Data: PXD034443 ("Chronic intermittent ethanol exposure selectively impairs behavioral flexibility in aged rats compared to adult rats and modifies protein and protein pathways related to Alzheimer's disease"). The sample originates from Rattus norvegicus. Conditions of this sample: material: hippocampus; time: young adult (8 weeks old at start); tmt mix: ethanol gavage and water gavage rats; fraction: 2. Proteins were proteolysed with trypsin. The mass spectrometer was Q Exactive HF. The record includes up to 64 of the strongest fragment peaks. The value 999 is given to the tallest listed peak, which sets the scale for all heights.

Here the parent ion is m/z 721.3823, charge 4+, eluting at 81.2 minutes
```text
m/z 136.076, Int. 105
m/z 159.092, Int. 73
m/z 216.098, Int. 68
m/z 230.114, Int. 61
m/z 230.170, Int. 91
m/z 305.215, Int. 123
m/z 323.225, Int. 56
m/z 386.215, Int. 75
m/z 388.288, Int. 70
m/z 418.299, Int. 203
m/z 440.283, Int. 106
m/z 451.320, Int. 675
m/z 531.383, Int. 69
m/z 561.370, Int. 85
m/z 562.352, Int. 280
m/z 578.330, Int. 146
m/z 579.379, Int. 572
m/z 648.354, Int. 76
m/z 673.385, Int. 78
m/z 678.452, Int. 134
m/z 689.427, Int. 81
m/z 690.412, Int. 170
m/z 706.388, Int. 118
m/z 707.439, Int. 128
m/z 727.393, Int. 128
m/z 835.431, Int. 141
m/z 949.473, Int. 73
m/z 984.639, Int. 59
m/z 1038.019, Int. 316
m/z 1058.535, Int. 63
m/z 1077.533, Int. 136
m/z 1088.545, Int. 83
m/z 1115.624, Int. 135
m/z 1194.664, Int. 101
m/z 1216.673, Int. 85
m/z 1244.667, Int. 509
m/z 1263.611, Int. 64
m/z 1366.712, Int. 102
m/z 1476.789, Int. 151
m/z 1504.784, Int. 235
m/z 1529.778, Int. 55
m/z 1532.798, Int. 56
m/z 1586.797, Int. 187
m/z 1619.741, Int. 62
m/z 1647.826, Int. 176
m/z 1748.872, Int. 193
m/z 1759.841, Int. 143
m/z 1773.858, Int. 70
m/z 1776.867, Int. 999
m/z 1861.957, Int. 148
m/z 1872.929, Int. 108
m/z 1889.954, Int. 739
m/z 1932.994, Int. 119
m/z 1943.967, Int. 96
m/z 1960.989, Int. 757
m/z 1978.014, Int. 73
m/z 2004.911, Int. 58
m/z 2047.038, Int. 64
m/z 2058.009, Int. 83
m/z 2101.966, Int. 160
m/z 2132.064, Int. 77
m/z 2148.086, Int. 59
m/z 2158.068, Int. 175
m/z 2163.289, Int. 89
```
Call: [TMTpro]-LC[Carbamidomethyl]QENQWLRDELANTQQK[TMTpro], 99%
Formula: C111[13C]14H202N32[15N]4O39S; Precursor error: -0.0 ppm; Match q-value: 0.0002
Ion assignments: y1 +K[TMTpro] = 451.320, y2 +Q = 579.379, y3 +Q = 707.439, b1 +[TMTpro]-L = 418.299, b2 +C[Carbamidomethyl] = 578.330, b3 +Q = 706.388, b4 +E = 835.431, b5 +N = 949.473, b6 +Q = 1077.533, b7 +W = 1263.611, b9 +LR = 1532.798, b10 +D = 1647.826, b11 +E = 1776.867, b12 +L = 1889.954, b13 +A = 1960.989, b14^2 +N = 1038.019, b15^2 +T = 1088.545, y2-H2O = 561.370, y2-NH3 = 562.352, y3-H2O = 689.427, y3-NH3 = 690.412, b11-NH3 = 1759.841, b12-NH3 = 1872.929, b13-NH3 = 1943.967, b14-NH3 = 2058.009, b15-H2O = 2158.068, a11 = 1748.872, a12 = 1861.957, a13 = 1932.994, int NT = 216.098, int TQ = 230.114, W immonium = 159.092, intact tag = 305.215